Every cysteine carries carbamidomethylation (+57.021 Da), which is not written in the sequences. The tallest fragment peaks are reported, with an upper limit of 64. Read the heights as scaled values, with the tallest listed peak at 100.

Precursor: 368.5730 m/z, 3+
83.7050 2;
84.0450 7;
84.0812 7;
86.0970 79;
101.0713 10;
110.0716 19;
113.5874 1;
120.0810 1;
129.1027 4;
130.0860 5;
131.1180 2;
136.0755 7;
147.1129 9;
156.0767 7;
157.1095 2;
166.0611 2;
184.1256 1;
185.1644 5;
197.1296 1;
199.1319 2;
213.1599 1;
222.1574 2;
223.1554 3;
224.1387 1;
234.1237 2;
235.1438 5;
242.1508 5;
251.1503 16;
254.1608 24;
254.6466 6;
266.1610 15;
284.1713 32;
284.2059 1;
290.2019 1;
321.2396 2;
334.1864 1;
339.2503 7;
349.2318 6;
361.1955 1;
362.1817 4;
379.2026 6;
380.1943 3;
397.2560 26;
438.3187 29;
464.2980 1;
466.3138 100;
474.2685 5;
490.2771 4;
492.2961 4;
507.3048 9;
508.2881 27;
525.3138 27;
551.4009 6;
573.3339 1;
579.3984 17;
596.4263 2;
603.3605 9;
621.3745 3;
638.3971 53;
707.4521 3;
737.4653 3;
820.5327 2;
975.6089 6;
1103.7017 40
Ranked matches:
* RPLVLQLHK (prob. 99%)
Modifications: none | Formula: C51H90N16O11 | Precursor mass error: -0.3 ppm | Precursor neutral mass: 1102.697 Da
Peak labels:
y1: 147.1129
y2: 284.1713
y3: 397.2560
y3^2: 199.1319
y4: 525.3138
y5: 638.3971
y6: 737.4653
b2: 254.1608
b3^2: 184.1256
b4: 466.3138
b5: 579.3984
b5^2: 290.2019
b6: 707.4521
b7: 820.5327
y1-18: 129.1027
y1-17: 130.0860
y2-18: 266.1610
y4-18: 507.3048
y4-17: 508.2881
y4-17^2: 254.6466
y5-17: 621.3745
b3-18: 349.2318
a3: 339.2503
a4: 438.3187
a5: 551.4009
p: 1103.7017
int LV-28: 185.1644
int LV: 213.1599
int LH-28: 223.1554
int LQ: 242.1508
int LH: 251.1503
int LQLH: 492.2961
imm(Q-17): 84.0450
imm(K-17): 84.0812
imm(L/I): 86.0970
imm(Q): 101.0713
imm(H): 110.0716

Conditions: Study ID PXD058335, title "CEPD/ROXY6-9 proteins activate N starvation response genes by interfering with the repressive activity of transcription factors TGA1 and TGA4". The sample was prepared from Arabidopsis thaliana. Proximity labeling (TurboID) was used to identify proteins near the glutaredoxin-like protein ROXY9/CEPD in Arabidopsis roots, to understand how CEPDs activate nitrogen starvation response genes through TGA1/TGA4 transcription factors. Roots from UBQ10:HA2-TurboID-ROXY9 lines (cepd quadruple mutant background) and a UBQ10:HA2-TurboID control line, grown under full-nutrition or full-to-low nitrogen transfer regimes, were biotin-labeled in 4 independent experiments. Sample details: strain: Col-0; material: root; treatment: biotin 150 µM, 1 h; extract: streptavidin pull-down of biotinylated proteins. The protease used was trypsin. MS instrument: Q Exactive HF. Peaks come from MaxQuant's processed lists, in which most multiply charged fragments are given as 1+.